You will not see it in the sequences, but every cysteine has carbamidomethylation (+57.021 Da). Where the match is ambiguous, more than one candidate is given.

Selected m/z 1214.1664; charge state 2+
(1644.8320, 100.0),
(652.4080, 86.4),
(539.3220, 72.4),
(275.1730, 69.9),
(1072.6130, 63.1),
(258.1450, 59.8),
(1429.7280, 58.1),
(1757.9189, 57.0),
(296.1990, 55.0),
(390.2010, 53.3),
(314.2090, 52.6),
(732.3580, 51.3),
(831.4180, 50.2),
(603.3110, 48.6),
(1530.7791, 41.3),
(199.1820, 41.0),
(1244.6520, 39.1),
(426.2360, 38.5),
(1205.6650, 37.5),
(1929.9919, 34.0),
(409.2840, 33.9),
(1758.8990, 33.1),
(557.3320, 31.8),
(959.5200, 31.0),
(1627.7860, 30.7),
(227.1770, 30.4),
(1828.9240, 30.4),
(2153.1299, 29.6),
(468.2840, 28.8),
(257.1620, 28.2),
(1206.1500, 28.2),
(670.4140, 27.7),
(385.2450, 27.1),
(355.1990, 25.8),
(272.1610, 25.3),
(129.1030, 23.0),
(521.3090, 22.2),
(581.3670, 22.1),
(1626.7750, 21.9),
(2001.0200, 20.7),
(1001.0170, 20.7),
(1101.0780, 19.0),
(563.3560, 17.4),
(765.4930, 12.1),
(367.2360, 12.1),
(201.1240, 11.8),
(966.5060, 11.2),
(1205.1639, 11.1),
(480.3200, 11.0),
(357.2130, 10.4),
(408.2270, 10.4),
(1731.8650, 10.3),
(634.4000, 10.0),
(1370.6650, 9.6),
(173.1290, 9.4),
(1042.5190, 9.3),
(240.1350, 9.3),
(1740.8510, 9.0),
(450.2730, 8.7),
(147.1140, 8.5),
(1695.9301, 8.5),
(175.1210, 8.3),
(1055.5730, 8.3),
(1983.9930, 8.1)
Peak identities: 1644.83 [y15]; 652.41 [b7-H2O]; 275.17 [y2]; 1072.61 [y9]; 258.15 [y2-NH3]; 1429.73 [y13]; 1757.92 [y16]; 296.20 [b3-H2O]; 390.20 [y3]; 314.21 [b3]; 732.36 [y6]; 831.42 [y7]; 603.31 [y5]; 1530.78 [y14]; 199.18 [a2]; 1244.65 [y11]; 1205.67 [parent-NH3²⁺]; 1929.99 [y18]; 409.28 [b4-H2O]; 959.52 [y8]; 1627.79 [y15-NH3]; 227.18 [b2]; 1828.92 [y17]; 2153.13 [b21]; 257.16 [y2-H2O]; 670.41 [b7]; 385.25 [ISIA internal]; 272.16 [SIA internal]; 129.10 [y1-H2O]; 581.37 [b6-H2O]; 2001.02 [y19]; 1001.02 [y19²⁺]; 1101.08 [y21²⁺]; 765.49 [b8-H2O]; 201.12 [IS internal]; 1205.16 [parent-H2O²⁺]; 480.32 [b5-H2O]; 357.21 [DLK internal]; 173.13 [IS-CO internal]; 1740.85 [y16-NH3]; 147.11 [y1]; 1695.93 [b17]; 1055.57 [y9-NH3]; 1983.99 [y19-NH3]
Likeliest peptide: LISIATAINTGQGDLKVENVDQK (0.99)
Share of listed intensity explained: 78%
Cleavages seen: 18 of 22
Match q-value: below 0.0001
Measured neutral mass: 2426.318 Da

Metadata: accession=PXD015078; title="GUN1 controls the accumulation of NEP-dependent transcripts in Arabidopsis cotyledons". Organism of origin: Arabidopsis thaliana. Experimental condition: strain: Col-0; genotype: wild type; material: seedlings (cotyledons); treatment: lincomycin; time: 6 days after sowing; extract: soluble protein fraction. The sample was digested using trypsin. Instrument of acquisition: Q Exactive.